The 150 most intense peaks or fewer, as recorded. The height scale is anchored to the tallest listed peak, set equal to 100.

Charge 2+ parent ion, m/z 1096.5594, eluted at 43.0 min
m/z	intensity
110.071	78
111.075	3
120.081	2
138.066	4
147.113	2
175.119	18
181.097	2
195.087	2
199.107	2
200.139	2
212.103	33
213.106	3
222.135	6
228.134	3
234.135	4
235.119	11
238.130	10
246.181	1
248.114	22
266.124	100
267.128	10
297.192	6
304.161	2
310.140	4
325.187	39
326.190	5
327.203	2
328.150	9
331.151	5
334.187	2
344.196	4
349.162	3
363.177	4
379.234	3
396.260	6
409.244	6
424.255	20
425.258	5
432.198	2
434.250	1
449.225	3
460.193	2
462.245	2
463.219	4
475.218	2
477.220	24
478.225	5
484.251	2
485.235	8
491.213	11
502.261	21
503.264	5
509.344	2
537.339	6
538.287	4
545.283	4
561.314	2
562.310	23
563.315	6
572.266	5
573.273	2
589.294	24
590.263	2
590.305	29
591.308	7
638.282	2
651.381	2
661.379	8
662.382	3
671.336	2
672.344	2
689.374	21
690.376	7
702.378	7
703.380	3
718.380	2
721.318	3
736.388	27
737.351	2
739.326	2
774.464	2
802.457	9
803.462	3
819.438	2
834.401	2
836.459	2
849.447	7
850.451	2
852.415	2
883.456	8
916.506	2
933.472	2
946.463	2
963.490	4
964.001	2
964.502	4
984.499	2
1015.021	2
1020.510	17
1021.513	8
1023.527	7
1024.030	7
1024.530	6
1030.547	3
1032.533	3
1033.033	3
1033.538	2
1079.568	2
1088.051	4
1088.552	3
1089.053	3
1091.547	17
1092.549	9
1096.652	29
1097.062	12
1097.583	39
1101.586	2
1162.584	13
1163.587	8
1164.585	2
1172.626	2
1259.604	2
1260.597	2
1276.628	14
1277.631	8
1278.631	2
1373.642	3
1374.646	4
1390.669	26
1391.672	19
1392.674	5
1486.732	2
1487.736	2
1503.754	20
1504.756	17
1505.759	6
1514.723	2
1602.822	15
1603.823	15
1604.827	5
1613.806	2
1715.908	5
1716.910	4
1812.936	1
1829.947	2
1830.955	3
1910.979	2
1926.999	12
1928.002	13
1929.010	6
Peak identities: y1 175.119; y2 304.161; y4 502.261; y5 589.294; y6 702.378; y7 849.447; y8 963.490; y9 1020.510; y10 1091.547; y11 1162.584; y12 1276.628; y13 1390.669; y14 1503.754; y15 1602.822; y16 1715.908; y17 1829.947; y18 1926.999; y19²⁺ 1032.533; b3 266.124; b4 363.177; b5 477.220; b6 590.305; b7 689.374; b8 802.457; b9 916.506; b10 1030.547; b11 1101.586; b12 1172.626; y4-H2O 484.251; y4-NH3 485.235; y5-NH3 572.266; y8-NH3 946.463; y12-NH3 1259.604; y13-NH3 1373.642; y14-NH3 1486.732; y17-NH3 1812.936; y19-H2O²⁺ 1023.527; b3-H2O 248.114; b5-NH3 460.193; a3 238.130; a5 449.225; a6 562.310; a7 661.379; a8 774.464; parent-NH3²⁺ 1088.051; internal-PT-H2O 181.097; internal-GH 195.087; internal-PT 199.107; internal-NI-CO 200.139; internal-PN 212.103; internal-NI 228.134; internal-HP 235.119; internal-PTE-H2O 310.140; internal-PNI 325.187; internal-NIV 327.203; internal-PTE 328.150; internal-HPN 349.162; internal-PNIV 424.255; internal-HPNI 462.245; internal-PNIVI 537.339; internal-PNIVIN 651.381; immonium H 110.071; immonium F 120.081; immonium H 13C 111.075; internal-PN 13C 213.106; b3 13C 267.128; internal-PNI 13C 326.190; internal-PNIV 13C 425.258; b5 13C 478.225; y4 13C 503.264; a6 13C 563.315; y5-NH3 13C 573.273; b6 13C 591.308; a7 13C 662.382; b7 13C 690.376; y6 13C 703.380; b8 13C 803.462; y7 13C 850.451; y9 13C 1021.513; y19-H2O²⁺ 13C 1024.030; y19-H2O²⁺ 13C2 1024.530; y19²⁺ 13C 1033.033; y19²⁺ 13C2 1033.538; parent-NH3²⁺ 13C 1088.552; parent-NH3²⁺ 13C2 1089.053; y10 13C 1092.549; y11 13C 1163.587; y11 13C2 1164.585; y12-NH3 13C 1260.597; y12 13C 1277.631; y12 13C2 1278.631; y13-NH3 13C 1374.646; y13 13C 1391.672; y13 13C2 1392.674; y14-NH3 13C 1487.736; y14 13C 1504.756; y14 13C2 1505.759; y15 13C 1603.823; y15 13C2 1604.827; y16 13C 1716.910; y17 13C 1830.955; y18 13C 1928.002; y18 13C2 1929.010
Best hit: AGHPNIVINNAAGNFISPTER
Posterior probability: 0.99
Mods: none; Monoisotopic mass: 2191.1134 Da; Explained intensity: 80%; Backbone bonds with an ion: 18 of 20

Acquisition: This one is from Homo sapiens. Spectra were acquired by HCD fragmentation.